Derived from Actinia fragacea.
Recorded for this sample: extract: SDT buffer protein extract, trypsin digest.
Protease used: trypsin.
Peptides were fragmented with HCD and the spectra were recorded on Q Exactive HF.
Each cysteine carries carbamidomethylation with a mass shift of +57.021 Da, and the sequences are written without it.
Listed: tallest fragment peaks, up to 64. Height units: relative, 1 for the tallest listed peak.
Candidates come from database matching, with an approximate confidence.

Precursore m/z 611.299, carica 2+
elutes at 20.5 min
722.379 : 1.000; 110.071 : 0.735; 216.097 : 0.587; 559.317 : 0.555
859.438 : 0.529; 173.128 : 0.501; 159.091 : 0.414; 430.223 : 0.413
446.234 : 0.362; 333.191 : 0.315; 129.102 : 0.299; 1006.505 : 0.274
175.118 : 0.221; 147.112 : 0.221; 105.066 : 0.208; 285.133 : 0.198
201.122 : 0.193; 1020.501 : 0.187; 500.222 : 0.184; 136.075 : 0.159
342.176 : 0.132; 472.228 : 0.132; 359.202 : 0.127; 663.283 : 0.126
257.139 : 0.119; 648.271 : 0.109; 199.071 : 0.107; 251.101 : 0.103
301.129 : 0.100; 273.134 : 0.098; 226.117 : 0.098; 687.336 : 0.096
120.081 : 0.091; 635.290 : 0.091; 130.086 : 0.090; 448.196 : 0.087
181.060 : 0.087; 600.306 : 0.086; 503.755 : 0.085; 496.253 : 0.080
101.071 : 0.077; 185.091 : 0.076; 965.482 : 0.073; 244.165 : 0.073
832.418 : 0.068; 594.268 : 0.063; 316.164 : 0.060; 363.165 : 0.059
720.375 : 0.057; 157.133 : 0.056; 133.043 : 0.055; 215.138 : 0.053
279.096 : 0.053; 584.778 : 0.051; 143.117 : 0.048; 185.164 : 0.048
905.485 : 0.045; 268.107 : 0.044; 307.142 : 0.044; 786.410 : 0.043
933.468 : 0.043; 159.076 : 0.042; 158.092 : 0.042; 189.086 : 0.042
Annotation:
m/z 101.071: immonium Q
m/z 110.071: immonium H
m/z 120.081: immonium F
m/z 136.075: immonium Y
m/z 158.092: y1-NH3+
m/z 173.128: internal IS-CO
m/z 175.118: y1+
m/z 185.091: internal SP
m/z 199.071: b2-NH3+
m/z 201.122: internal IS
m/z 216.097: b2+
m/z 257.139: internal FH-CO
m/z 273.134: internal HY-CO
m/z 285.133: internal FH
m/z 301.129: internal HY
m/z 342.176: y3-NH3+
m/z 359.202: y3+
m/z 363.165: b3+
m/z 430.223: y7++
m/z 446.234: y4+
m/z 448.196: internal FHY
m/z 472.228: a4+
m/z 500.222: b4+
m/z 503.755: y8++
m/z 559.317: y5+
m/z 635.290: a5+
m/z 663.283: b5+
m/z 722.379: y6+
m/z 859.438: y7+
m/z 1006.505: y8+
Interpretation: SQFHYISPSR (confident)
Mods: none | Elemental formula: C55H80N16O16 | Theoretical neutral mass: 1220.5938 Da | Bonds covered: 7 of 9 | Specificity: one end was not made by the enzyme